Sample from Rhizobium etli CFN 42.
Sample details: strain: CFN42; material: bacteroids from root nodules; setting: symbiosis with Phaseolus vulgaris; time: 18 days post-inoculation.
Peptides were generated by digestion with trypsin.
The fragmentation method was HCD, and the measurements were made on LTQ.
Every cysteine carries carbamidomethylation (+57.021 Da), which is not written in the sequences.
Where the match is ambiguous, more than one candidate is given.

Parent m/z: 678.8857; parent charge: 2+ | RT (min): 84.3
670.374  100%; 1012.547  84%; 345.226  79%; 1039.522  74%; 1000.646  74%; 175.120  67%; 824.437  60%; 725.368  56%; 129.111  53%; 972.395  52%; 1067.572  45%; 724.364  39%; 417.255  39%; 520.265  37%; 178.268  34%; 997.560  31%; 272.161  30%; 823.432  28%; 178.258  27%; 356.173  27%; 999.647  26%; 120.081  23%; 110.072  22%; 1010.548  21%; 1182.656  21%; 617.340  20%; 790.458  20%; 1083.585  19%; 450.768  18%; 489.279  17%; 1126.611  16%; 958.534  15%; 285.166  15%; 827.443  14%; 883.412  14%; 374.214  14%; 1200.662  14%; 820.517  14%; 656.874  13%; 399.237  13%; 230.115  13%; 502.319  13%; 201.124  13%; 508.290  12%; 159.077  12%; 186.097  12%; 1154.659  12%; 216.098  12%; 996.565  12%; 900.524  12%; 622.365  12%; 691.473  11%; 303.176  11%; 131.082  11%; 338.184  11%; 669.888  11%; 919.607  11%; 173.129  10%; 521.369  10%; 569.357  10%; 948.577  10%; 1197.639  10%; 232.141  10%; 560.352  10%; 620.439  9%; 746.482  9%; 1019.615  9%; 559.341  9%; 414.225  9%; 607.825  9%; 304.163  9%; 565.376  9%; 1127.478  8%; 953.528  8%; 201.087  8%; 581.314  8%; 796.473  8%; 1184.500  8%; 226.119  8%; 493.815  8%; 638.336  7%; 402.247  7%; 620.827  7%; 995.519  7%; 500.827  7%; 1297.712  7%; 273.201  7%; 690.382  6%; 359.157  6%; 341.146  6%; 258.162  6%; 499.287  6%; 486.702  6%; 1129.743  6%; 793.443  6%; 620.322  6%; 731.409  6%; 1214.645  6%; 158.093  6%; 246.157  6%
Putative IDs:
- RLENLGLTDAVR | confident, 99%
Modifications: none
Chemical formula: C57H101N19O19
Error: +3.5 ppm
Bond coverage: 7 of 11
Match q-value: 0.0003
Precursor neutral mass: 1355.757 Da
Order taken from the database: L2-E3, N4-L5, G6-L7, T8-D9
Peak assignments:
y1-NH3 158.093
y1 175.120
int. GLT 272.161
y3 345.226
b3 399.237
parent-H2O 2+ 669.888
parent-NH3 2+ 670.374
y7 731.409
b7 796.473
y9 958.534
b9-NH3 995.519
b9 1012.547
b10 1083.585
a11 1154.659
b11 1182.656
y11 1200.662